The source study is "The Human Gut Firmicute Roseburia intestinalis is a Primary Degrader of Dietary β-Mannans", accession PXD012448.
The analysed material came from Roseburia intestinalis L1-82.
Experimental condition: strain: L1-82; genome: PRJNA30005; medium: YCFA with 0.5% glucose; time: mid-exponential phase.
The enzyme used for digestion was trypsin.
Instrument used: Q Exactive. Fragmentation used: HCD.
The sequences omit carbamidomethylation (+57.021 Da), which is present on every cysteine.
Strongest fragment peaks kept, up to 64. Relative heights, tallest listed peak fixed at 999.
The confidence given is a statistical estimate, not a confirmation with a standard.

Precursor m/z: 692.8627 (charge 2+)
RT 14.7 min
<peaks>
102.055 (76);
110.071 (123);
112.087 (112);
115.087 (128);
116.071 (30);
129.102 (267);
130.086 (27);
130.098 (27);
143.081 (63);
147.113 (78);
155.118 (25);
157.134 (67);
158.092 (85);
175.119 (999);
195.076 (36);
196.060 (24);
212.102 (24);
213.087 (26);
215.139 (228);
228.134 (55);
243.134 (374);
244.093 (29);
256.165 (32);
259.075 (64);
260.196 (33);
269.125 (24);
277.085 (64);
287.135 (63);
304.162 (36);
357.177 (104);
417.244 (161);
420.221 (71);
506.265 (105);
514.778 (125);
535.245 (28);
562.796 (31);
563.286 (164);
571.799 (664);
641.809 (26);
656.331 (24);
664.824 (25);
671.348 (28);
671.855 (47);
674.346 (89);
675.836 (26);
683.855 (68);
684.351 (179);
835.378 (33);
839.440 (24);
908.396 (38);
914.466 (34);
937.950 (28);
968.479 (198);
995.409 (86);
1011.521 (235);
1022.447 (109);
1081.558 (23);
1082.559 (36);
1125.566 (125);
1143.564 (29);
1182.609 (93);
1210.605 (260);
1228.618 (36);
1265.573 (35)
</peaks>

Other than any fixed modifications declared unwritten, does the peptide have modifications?
No.

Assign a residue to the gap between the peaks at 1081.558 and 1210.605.
Spacing 129.047 -> glutamate (E), residue mass 129.043.

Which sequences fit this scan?
LENPTRQELER
Confidence in the match: 0.99

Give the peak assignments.
175.119: y1, 304.162: y2, 417.244: y3, 674.346: y5, 514.778: y8++, 571.799: y9++, 243.134: b2, 357.177: b3, 839.440: b7, 420.221: b7++, 968.479: b8, 1081.558: b9, 1210.605: b10, 158.092: y1-NH3, 287.135: y2-NH3, 656.331: y5-H2O, 914.466: y7-NH3, 1011.521: y8-NH3, 506.265: y8-NH3++, 1125.566: y9-NH3, 562.796: y9-H2O++, 563.286: y9-NH3++, 215.139: a2, 1182.609: a10, 683.855: precursor-H2O++, 684.351: precursor-NH3++, 212.102: int(NP), 244.093: int(EN), 102.055: immonium E, 112.087: immonium R-NH3

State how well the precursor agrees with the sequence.
Using the theoretical m/z of 692.8626, one obtains an error of +0.1 ppm.